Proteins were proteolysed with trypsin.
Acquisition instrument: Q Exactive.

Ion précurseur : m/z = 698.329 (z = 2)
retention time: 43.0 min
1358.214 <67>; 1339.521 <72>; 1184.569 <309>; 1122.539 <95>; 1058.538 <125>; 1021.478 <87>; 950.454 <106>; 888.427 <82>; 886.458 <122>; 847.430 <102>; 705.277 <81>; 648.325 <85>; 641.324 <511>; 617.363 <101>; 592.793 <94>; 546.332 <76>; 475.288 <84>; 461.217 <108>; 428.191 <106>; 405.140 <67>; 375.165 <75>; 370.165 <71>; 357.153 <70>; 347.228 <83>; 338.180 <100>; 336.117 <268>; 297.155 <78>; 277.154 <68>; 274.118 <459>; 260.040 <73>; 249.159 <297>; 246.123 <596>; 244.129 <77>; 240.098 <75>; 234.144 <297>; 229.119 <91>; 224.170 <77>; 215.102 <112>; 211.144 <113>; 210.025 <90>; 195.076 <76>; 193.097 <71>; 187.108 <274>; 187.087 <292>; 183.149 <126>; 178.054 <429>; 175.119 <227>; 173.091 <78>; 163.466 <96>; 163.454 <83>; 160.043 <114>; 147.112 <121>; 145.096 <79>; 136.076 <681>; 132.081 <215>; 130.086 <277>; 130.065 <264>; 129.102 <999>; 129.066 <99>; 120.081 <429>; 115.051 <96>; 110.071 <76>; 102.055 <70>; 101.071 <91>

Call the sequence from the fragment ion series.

The uncharged mass of the precursor at m/z 698.329 (2+) is 1394.643 Da.

Stepping through the y ions from the C-terminus, beginning from water plus a proton (19.018):
y1 147.112: +128.094 = K
y2 234.144: +87.032 = S
y3 347.228: +113.084 = L/I
y4 475.288: +128.060 = Q
y5 546.332: +71.044 = A
y6 617.363: +71.031 = A
y? 950.454: +333.091 = a gap, left open
y? 1021.478: +71.024 = A
y? 1122.539: +101.061 = T
MH+ - last y ion: 273.11 = a mass that would fit S + W

Start at 1.007 (a proton) and follow the b series from the N-terminus:
b2 274.118: +273.111 = a mass that would fit S + W
b3 375.165: +101.047 = T

Result: <gap 273.111>TA<gap 333.091>AAQLSK, incomplete where a mass is shown. Each L may be isoleucine.

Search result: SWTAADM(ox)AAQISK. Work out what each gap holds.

The gap of 273.111 is SW, calculated 273.111.
The gap of 333.091 is ADM(ox), calculated 333.099.
Its calculated mass is 1394.650 Da, and the precursor gives 1394.643.

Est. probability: 90%
Assigned peaks: 129.102: y1-H2O | 246.123: a2 | 274.118: b2 | 234.144: y2 | 130.086: y1-NH3 | 1058.538: y11-CH4SO | 886.458: y9-CH4SO | 147.112: y1 | 950.454: y9 | 428.191: b4-H2O | 617.363: y6 | 1122.539: y11 | 101.071: imm. Q | 1021.478: y10 | 475.288: y4 | 347.228: y3 | 244.129: internal-TAA | 546.332: y5 | 375.165: b3 | 357.153: b3-H2O | 405.140: internal-AADM(ox)